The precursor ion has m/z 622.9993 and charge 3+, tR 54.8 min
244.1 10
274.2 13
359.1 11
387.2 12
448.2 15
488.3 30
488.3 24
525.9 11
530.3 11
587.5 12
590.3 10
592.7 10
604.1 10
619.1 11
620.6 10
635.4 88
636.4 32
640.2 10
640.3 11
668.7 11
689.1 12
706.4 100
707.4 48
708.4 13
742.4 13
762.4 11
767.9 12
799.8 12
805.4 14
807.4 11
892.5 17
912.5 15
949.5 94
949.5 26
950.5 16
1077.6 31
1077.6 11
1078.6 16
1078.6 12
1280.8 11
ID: GTVAFGSGLQGWAFTLVR
Reliability: almost certain
PTMs: none
Calculated mass: 1865.9788 Da
Share of listed intensity explained: 60%
Order not fixed by the main ion series: G1-V3, A4-L9, V17-R18
Assigned peaks: 274.2 (y2); 387.2 (y3); 448.2 (a5); 488.3 (y4); 530.3 (y9-H2O++); 635.4 (y5); 636.4 (y5 isotope); 706.4 (y6); 707.4 (y6 isotope); 805.4 (y15++); 892.5 (y7); 949.5 (y8); 1077.6 (y9)

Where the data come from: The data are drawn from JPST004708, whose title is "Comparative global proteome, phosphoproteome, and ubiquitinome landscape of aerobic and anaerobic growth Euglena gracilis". Species: Euglena gracilis. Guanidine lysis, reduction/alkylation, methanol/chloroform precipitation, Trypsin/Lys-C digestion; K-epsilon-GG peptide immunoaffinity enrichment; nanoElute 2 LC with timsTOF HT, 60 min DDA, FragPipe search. Experimental condition: strain: NIES-48; material: cells; treatment: anaerobic (sealed, dark, no shaking, 2 days); medium: nitrogen-free modified Cramer-Myers medium pH 3.5; extract: K-epsilon-GG ubiquitin remnant peptide enrichment; method: timsTOF HT, 60 min gradient, DDA. Protein cleavage by trypsin. Low-resolution MS/MS; allow 0.5 m/z on fragment masses.